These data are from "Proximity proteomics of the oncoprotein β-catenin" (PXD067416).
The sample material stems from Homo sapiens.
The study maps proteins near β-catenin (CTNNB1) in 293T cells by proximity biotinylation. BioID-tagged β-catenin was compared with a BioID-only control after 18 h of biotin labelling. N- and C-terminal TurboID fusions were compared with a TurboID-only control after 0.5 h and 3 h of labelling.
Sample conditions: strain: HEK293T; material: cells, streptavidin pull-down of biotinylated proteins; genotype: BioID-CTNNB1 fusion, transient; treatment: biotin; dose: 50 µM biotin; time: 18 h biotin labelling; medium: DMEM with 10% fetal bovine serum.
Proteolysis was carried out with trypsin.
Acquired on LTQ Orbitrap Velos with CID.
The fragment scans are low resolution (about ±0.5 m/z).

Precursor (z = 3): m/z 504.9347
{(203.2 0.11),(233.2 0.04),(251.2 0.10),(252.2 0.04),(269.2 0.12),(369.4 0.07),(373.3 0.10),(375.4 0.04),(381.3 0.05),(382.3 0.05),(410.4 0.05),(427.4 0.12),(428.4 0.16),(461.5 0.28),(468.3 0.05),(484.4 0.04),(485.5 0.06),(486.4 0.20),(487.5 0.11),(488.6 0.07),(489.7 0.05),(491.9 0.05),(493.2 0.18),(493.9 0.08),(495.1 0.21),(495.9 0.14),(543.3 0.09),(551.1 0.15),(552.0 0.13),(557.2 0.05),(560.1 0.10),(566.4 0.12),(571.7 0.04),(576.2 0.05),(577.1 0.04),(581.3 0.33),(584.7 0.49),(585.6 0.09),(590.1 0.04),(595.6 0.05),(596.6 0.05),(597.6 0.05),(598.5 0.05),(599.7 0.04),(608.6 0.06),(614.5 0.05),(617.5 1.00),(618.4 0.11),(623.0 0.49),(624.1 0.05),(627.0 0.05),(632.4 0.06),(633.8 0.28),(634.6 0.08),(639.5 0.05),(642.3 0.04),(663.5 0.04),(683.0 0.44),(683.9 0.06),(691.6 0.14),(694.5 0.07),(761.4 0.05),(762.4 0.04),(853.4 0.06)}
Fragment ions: 632.4 [y5], 761.4 [y6 +E], 381.3 [y6^2+], 566.4 [y9^2+ +EKL], 623.0 [y10^2+ +L], 691.6 [y11^2+ +H], 461.5 [y11^3+], 269.2 [b2 +MH], 251.2 [b2-H2O], 617.5 [b10-H2O^2+]
Candidates, best first:
- MHLEKLEEQLSR (confidence 99%)
Modifications: none
Formula: C64H109N19O21S
Intensity explained: 31%
Bonds covered: 5 of 11
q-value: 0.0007
Species: Homo sapiens
Precursor neutral mass: 1511.782 Da
Residues whose order the peaks leave open: E4-L6, E8-R12